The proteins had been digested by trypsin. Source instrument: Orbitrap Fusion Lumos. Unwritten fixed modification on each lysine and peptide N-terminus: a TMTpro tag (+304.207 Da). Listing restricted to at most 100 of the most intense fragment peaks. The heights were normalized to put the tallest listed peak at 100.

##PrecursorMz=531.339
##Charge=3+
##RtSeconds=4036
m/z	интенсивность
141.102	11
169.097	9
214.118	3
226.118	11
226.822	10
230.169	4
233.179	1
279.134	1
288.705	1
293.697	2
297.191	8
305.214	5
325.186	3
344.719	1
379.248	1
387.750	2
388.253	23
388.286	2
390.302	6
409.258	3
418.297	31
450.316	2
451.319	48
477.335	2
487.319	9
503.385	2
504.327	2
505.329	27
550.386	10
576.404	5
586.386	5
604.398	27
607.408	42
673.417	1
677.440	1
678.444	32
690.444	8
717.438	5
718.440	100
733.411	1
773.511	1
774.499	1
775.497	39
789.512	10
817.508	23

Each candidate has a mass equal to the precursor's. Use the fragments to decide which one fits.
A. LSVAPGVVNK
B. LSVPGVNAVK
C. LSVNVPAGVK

C; LSVNVPAGVK.

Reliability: 99%
Assigned peaks:
141.102: PA-CO internal
169.097: PA internal
214.118: VN internal
226.118: PAG internal
305.214: cleaved tag
325.186: VPAG internal
388.253: y5(2+)
390.302: a1
418.297: b1
451.319: y1
477.335: a2
487.319: b2-H2O
505.329: b2
550.386: y2
576.404: a3
586.386: b3-H2O
604.398: b3
607.408: y3
678.444: y4
690.444: a4
718.440: b4
775.497: y5
789.512: a5
817.508: b5